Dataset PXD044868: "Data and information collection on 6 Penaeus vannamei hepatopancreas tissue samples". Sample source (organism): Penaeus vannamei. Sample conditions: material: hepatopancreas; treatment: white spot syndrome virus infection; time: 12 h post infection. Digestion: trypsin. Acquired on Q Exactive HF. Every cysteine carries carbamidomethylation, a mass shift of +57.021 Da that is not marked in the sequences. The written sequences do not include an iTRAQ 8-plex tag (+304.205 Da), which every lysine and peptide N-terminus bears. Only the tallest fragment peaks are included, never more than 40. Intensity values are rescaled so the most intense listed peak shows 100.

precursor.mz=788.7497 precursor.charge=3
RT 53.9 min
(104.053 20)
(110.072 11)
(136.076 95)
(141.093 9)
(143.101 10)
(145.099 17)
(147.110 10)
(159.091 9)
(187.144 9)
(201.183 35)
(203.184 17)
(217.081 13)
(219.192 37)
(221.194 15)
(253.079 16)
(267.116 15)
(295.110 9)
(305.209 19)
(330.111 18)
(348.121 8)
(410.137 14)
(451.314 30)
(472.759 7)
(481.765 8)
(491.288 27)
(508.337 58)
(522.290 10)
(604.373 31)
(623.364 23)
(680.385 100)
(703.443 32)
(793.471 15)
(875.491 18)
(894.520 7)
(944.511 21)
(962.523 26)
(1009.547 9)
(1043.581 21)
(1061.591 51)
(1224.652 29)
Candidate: WLVGN[Deamidated]SVYMDTLGDGK (confident)
Formula: C92[13C]14H166N24[15N]2O32S
Theoretical neutral mass: 2363.2293 Da
Error: -0.8 ppm
Explained intensity: 77%
Protein match: Oplophorus-luciferin 2-monooxygenase non-catalytic subunit (C7M84_006062, A0A423TG08)
Organism: Penaeus vannamei
Neutral mass: 2363.227 Da
Residues the ladder does not order: G4-N5
Fragment assignments: y4 = 680.385 | Imm-Y = 136.076 | y2 = 508.337 | b7 = 1061.591 | b3 = 703.443 | b2 = 604.373 | y1 = 451.314 | b8 = 1224.652 | b1 = 491.288 | b6 = 962.523 | y3 = 623.364 | b7-H2O = 1043.581 | b6-H2O = 944.511 | Imm-M = 104.053 | cleaved tag = 305.209 | b5 = 875.491 | int MDT-H2O = 330.111 | y5 = 793.471 | int YM-CO = 267.116 | int YMD = 410.137 | int DT = 217.081 | y7 = 1009.547 | Imm-W = 159.091 | int YM = 295.110 | int MDT = 348.121 | y6 = 894.520